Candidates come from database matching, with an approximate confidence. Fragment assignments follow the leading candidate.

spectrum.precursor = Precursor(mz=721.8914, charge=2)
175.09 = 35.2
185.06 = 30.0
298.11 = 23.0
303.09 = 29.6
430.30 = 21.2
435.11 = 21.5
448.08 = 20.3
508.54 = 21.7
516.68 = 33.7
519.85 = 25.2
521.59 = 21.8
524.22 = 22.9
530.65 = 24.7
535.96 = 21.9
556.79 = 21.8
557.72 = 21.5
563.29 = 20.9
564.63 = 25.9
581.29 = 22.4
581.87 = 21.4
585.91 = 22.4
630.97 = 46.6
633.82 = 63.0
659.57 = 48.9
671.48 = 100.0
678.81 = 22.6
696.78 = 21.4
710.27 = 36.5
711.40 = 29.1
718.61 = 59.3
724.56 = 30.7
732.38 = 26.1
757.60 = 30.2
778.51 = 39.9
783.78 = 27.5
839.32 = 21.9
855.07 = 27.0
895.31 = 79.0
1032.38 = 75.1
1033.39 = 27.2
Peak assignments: 175.09 y1, 303.09 y2, 732.38 y6, 895.31 y7, 448.08 y7^2, 1032.38 y8, 516.68 y8^2, 185.06 b2, 298.11 b3, 839.32 b7, 1033.39 y8 M+1
Match: IALLHYQDGEKR
Assignment confidence: 99%
Other candidates: nothing close
Modified residues: none
Formula: C64H103N19O19
Calculated mass: 1441.7678 Da
Error: +0.3 ppm
Intensity explained: 30%
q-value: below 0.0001
From protein: Large ribosomal subunit protein uL2 (rplB, Q110B0)
Residues: 91-102
Taxon: Trichodesmium erythraeum
Measured neutral mass: 1441.768 Da

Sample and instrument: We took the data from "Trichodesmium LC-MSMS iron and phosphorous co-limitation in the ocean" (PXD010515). Taxonomy: Trichodesmium erythraeum IMS101. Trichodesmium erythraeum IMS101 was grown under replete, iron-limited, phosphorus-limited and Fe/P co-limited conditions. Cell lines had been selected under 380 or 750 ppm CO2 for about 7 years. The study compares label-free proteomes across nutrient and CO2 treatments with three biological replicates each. Recorded for this sample: strain: IMS101. Digested with trypsin. The data come from Orbitrap Fusion. Fragments were measured at unit resolution, so match them within 0.5 m/z.